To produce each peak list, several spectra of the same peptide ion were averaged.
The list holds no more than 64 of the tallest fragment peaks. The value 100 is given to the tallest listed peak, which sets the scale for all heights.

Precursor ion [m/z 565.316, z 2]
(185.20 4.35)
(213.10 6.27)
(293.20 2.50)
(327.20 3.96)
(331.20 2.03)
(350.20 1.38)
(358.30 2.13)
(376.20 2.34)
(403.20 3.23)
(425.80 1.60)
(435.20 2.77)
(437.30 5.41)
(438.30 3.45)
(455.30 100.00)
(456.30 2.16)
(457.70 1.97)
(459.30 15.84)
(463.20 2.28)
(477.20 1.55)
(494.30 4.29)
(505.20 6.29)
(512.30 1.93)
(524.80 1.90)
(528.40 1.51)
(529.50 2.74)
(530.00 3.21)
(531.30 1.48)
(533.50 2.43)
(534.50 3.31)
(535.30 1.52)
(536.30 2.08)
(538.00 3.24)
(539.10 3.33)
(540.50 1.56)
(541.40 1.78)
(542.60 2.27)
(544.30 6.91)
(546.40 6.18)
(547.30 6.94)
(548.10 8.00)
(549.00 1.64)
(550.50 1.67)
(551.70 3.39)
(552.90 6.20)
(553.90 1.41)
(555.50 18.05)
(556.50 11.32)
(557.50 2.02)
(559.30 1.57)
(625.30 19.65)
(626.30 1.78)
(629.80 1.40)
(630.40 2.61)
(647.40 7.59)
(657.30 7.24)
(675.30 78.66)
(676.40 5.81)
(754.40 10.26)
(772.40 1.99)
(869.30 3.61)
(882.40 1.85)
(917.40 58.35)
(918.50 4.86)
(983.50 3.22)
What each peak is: y4 at 455.30; b6 at 675.30; y8 at 917.40; y6 at 625.30; y8^2 at 459.30; y7 at 754.40; b6-18 at 657.30; b5-18 at 544.30; b4 at 505.20; b2 at 213.10; b6+i at 676.40; y8+i at 918.50; a2 at 185.20; b8 at 869.30; b9 at 983.50; b3 at 376.20; y4+i at 456.30; b7 at 772.40; y6+i at 626.30
Sequence: IVYEGLPPNK
Confidence: confident, 99%
Also possible: n/a
Taxon: Schizosaccharomyces pombe
Order taken from the database: I1-V2, G5-L6

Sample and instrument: Source organism: Schizosaccharomyces pombe. Precursors were fragmented using CID. Fragments were measured at unit resolution, so match them within 0.5 m/z.